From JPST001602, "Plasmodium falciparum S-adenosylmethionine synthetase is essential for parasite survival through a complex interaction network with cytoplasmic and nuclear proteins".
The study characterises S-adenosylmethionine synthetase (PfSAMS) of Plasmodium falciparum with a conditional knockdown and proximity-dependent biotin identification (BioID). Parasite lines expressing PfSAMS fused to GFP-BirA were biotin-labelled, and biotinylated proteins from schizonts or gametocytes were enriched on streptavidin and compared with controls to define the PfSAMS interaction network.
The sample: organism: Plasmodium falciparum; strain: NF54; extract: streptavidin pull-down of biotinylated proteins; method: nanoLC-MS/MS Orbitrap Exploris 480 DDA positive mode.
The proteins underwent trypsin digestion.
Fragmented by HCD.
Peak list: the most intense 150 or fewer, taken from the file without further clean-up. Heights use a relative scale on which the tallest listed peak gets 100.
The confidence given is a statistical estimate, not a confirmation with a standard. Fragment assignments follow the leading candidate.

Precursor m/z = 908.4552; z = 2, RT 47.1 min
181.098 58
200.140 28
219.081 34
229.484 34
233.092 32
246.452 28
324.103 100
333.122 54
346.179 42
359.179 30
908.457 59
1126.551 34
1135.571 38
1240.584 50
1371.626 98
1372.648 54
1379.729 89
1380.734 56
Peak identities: 324.103 (b2) | 1379.729 (y11) | 1380.734 (y11 iso1) | 1135.571 (y9)
Sequence: YC(+57.02)LPFNINC(+57.02)LFNIK
Estimated confidence: 0.60
Other possibilities: none
Observed mass: 1814.896 Da